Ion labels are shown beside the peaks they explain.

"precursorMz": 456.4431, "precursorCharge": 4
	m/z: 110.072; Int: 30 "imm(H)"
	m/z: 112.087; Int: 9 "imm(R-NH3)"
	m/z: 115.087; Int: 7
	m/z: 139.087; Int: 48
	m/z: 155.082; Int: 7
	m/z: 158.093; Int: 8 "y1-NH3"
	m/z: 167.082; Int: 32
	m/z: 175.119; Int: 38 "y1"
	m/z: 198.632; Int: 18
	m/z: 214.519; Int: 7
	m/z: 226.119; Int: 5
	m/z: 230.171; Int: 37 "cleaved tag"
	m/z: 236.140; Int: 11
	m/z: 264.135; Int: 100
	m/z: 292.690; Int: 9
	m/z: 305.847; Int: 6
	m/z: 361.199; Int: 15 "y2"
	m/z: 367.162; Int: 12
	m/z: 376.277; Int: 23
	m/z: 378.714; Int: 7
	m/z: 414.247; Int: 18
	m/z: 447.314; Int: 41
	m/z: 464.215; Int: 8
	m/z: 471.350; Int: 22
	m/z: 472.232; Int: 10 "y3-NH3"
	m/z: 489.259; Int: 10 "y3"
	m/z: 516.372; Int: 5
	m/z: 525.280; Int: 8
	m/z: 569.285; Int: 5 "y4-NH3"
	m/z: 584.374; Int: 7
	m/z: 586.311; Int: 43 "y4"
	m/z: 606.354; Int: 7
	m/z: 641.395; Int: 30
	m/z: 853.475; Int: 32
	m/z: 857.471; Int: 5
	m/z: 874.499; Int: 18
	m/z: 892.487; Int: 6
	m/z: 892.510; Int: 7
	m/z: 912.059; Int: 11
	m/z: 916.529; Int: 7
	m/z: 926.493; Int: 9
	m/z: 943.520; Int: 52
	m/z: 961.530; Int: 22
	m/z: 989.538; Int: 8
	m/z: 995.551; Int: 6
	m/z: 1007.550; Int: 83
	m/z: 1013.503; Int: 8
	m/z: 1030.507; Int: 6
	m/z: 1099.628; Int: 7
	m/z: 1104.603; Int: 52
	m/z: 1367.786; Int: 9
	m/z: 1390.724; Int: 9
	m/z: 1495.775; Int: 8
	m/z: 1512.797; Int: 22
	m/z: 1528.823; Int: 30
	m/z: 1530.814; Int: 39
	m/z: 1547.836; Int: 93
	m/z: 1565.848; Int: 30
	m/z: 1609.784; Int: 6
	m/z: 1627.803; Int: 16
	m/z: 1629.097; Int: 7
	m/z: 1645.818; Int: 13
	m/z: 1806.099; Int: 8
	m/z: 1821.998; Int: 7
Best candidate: [TMT6plex]-GHS[Phospho]RS[Phospho]RS[Phospho]PQWR - 45%
Observed mass: 1821.743 Da

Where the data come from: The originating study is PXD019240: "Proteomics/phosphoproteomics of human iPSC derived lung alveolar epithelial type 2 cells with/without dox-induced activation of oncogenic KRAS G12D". organism=Homo sapiens. Sample details: strain: iPSC line with NKX2-1 GFP and SFTPC tdTomato reporters; material: iPSC-derived alveolar epithelial type 2 cells; genotype: doxycycline-inducible KRAS G12D in AAVS1; extract: phosphopeptide enrichment; tmt mix: doxycycline vs vehicle. Protease for the digest: trypsin. Run on Q Exactive HF-X. Note that fragments of known charge are reported as if singly charged.